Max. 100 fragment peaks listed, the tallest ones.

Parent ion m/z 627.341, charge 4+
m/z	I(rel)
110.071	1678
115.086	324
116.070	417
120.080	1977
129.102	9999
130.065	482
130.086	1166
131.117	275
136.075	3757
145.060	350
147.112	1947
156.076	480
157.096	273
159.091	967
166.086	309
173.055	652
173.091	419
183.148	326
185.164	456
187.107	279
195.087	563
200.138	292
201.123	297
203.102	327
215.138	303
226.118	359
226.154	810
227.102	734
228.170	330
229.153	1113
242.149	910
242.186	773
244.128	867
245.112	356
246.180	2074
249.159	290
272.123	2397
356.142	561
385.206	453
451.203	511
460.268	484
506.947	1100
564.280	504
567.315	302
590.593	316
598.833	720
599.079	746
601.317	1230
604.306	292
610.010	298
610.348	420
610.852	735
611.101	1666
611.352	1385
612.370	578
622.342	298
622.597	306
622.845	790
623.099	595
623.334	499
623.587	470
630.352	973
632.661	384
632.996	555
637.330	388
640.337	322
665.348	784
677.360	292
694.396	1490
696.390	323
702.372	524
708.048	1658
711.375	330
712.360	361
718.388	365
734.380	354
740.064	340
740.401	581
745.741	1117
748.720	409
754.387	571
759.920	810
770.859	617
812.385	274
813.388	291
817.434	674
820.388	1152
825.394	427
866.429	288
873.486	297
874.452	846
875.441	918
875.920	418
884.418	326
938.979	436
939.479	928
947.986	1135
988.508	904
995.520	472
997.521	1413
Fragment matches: 147.112 y1 | 246.180 y2 | 601.317 y5 | 702.372 y6 | 630.352 y11^2+ | 694.396 y12^2+ | 759.920 y13^2+ | 506.947 y13^3+ | 817.434 y14^2+ | 874.452 y15^2+ | 947.986 y16^2+ | 997.521 y17^2+ | 665.348 y17^3+ | 708.048 y18^3+ | 745.741 y19^3+ | 173.055 b2 | 272.123 b3 | 385.206 b4 | 612.370 b6 | 873.486 b8 | 988.508 b9 | 711.375 b19^3+ | 754.387 b20^3+ | 129.102 y1-H2O | 130.086 y1-NH3 | 228.170 y2-H2O | 229.153 y2-NH3 | 938.979 y16-H2O^2+ | 939.479 y16-NH3^2+ | 145.060 a2 | 244.128 a3 | 356.142 internal PEE | 120.080 imm F
First choice: DGVIKVFNDMKVRKSSTPEEVK (secure, 99%)
Modifications: none | Calculated monoisotopic mass: 2505.3261 Da | Intensity explained: 53% | Backbone bonds with an ion: 15 of 21 | Protein match: Cofilin-1 (CFL1, P23528) | Location: 9-30 | Protein's organism: Homo sapiens | Order taken from the database: D1-G2, V12-S16, P18-E19

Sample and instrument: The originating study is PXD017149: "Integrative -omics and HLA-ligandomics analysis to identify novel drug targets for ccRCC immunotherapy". This sample is of Homo sapiens origin. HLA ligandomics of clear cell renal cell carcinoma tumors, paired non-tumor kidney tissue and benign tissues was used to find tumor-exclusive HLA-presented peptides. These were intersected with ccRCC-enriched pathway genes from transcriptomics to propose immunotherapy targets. Sample details: material: tumor tissue; clinical group: clear cell renal cell carcinoma; extract: HLA class II peptides (Tü39 and L243 immunoprecipitation). No protease was used to prepare these peptides. Spectra from LTQ Orbitrap, fragmentation method HCD.